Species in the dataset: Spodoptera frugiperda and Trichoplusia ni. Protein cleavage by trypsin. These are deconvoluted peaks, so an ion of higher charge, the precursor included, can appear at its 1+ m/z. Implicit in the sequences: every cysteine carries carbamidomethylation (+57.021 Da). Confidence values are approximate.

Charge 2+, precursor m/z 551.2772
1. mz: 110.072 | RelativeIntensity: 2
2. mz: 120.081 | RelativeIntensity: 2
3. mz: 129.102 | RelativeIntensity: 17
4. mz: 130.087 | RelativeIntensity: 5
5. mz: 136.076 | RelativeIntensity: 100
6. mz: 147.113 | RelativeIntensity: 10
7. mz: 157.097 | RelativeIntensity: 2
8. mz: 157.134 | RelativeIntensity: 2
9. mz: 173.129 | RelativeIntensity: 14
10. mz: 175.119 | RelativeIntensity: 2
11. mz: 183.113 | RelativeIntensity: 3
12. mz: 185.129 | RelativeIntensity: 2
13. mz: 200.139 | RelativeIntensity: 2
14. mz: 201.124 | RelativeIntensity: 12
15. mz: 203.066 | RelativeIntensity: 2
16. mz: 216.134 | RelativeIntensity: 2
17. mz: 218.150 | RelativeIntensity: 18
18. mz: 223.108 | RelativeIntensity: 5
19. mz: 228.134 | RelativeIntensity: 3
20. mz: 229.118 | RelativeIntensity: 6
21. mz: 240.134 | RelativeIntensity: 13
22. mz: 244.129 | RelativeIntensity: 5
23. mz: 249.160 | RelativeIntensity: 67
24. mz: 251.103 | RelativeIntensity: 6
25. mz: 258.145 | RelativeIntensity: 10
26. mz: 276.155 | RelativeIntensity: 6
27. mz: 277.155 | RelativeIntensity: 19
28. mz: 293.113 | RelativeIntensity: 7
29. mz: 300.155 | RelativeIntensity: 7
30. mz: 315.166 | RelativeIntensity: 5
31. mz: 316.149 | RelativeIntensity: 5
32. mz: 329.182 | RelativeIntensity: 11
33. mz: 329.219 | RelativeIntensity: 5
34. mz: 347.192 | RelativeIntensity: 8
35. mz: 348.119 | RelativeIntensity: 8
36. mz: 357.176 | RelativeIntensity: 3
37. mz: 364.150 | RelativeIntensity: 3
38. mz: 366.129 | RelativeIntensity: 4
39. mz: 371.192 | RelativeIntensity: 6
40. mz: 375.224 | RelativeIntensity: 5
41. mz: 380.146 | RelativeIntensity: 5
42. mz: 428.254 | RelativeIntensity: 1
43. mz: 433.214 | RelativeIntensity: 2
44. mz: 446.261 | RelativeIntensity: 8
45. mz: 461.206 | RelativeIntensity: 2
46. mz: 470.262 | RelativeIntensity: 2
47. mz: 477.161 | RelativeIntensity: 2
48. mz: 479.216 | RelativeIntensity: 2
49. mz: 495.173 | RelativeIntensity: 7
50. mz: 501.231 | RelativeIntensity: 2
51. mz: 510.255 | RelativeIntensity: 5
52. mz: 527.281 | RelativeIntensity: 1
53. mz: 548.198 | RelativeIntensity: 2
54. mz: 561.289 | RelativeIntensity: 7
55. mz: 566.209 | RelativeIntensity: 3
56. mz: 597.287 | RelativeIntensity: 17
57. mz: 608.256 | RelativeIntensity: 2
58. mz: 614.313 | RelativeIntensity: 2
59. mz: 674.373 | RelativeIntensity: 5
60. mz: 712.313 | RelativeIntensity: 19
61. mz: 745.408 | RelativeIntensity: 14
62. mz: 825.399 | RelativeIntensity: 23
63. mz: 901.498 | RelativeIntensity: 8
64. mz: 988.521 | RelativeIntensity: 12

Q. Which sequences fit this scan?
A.
* LYIDSYEAK [0.99]

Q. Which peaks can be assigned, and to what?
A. 129.102: y1-18; 130.087: y1-17; 136.076: Imm-Y; 147.113: y1; 200.139: y2-18; 201.124: y2-17; 203.066: internal DS; 218.150: y2; 223.108: internal SY-28; 229.118: internal ID; 249.160: a2; 251.103: internal SY; 277.155: b2; 293.113: internal YE; 316.149: internal IDS; 329.182: y3-18; 347.192: y3; 348.119: internal DSY-18; 364.150: internal YEA; 366.129: internal DSY; 380.146: internal SYE; 479.216: internal YIDS; 495.173: internal DSYE; 510.255: y4; 597.287: y5; 712.313: y6; 825.399: y7

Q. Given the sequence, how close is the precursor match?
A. +0.8 ppm, based on a calculated m/z of 551.2768.

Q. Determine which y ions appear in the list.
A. y1, y2, y3, y4, y5, y6 and y7.

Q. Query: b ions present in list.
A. b2.

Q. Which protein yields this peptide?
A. phosphoglucomutase (alpha-D-glucose-1,6-bisphosphate-dependent) (LOC118271607, A0A9R0D7T3, Spodoptera frugiperda), residues 515 to 523; number of other genes with the same peptide: 2.